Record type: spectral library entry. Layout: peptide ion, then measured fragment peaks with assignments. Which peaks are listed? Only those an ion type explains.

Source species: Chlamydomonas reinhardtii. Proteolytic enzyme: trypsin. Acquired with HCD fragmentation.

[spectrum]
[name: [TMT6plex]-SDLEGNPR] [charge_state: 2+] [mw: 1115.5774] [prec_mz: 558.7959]
 Product m/z            I          ion
======================================
     255.144          999       y2-NH3
     685.360          881           y6
     432.228          827           b2
     230.169          705   intact tag
     443.234          682           y4
     845.416          642           b6
     731.374          562           b5
     175.118          536           y1
     272.171          493           y2
     674.353          475           b4
     545.311          440           b3
     817.422          374           a6
     800.390          331           y7
     317.201          214           b1
     112.086          210 immonium R-NH3
     158.092          209       y1-NH3
     369.186          184       y3-NH3
     549.788          184 parent-H2O++
     646.357          165           a4
     572.275           69           y5
     828.386           65       b6-NH3
How sure: 99%

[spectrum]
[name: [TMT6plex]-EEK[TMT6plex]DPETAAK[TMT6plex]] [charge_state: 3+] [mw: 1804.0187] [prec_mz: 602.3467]
 Product m/z            I          ion
======================================
     480.771          999         b4++
     230.169          753   intact tag
     845.489          521           y6
     376.274          307           y1
     447.311          182           y2
     619.394          151           y4
     960.531          123           b4
     359.211          111           b1
     715.378           98         b9++
     518.348           89           y3
How sure: 99%

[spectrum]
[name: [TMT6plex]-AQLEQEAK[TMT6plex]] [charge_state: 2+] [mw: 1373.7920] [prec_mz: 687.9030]
 Product m/z            I          ion
======================================
     230.169          999   intact tag
     429.265          508           b2
     447.311          402           y2
     301.206          394           b1
     376.274          384           y1
     671.390          342           b4
     928.491          318           b6
     704.413          246           y4
     799.449          227           b5
     542.347          221           b3
     273.211          202           a1
     576.354          198           y3
     833.455          197           y5
     946.540          184           y6
     679.389          170 parent-NH3++
    1074.595          160           y7
     514.352          131           a3
     999.528          129           b7
     401.270           89           a2
     643.395           87           a4
     678.895           73 parent-H2O++
    1057.563           42       y7-NH3
How sure: 99%

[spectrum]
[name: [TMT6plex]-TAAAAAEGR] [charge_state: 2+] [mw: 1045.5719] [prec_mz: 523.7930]
 Product m/z            I          ion
======================================
     232.140          999           y2
     615.364          751           b5
     230.169          604   intact tag
     544.327          580           b4
     175.118          572           y1
     686.401          474           b6
     158.092          362       y1-NH3
     473.290          348           b3
     716.367          319           y8
     815.443          262           b7
     215.113          223       y2-NH3
     402.253          216           b2
     331.216          197           b1
     112.087          192 immonium R-NH3
     645.329          157           y7
     303.222          125           a1
     574.292          114           y6
     432.218           84           y4
     514.788           76 parent-H2O++
     344.155           70       y3-NH3
     516.332           66           a4
How sure: 99%

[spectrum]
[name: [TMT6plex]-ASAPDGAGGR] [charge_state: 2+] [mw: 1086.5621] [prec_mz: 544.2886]
 Product m/z            I          ion
======================================
     417.219          999           y5
     230.170          474   intact tag
     671.355          386           b5
     459.275          325           b3
     175.119          288           y1
     158.092          236       y1-NH3
     388.238          233           b2
     301.207          223           b1
     787.368          176           y9
     728.376          164           b6
     112.087          147 immonium R-NH3
     272.134          124       y3-NH3
     431.281          118           a3
     629.297          115           y7
     799.415          103           b7
     273.211           97           a1
     612.270           78       y7-NH3
     215.113           72       y2-NH3
     771.416           68           a7
     400.192           60       y5-NH3
     535.280           55 parent-H2O++
     213.086           53  internal PD
     700.332           50           y8
     856.432           46           b8
How sure: 99%

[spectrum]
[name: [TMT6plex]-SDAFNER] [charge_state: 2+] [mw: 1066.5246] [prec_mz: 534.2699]
 Product m/z            I          ion
======================================
     636.307          999           y5
     175.118          974           y1
     503.264          836           b3
     432.227          773           b2
     120.080          491   immonium F
     650.332          459           b4
     764.374          424           b5
     230.169          323   intact tag
     622.337          236           a4
     158.092          188       y1-NH3
     893.422          152           b6
     401.176          148       y3-NH3
     112.087          133 immonium R-NH3
     736.379          123           a5
     751.334          109           y6
     317.201          101           b1
     865.422          100           a6
     304.160           85           y2
     525.262           80 parent-H2O++
     475.268           78           a3
     244.091           76  internal NE
     287.134           66       y2-NH3
     418.202           62           y3
     565.270           61           y4
     289.206           58           a1
How sure: 99%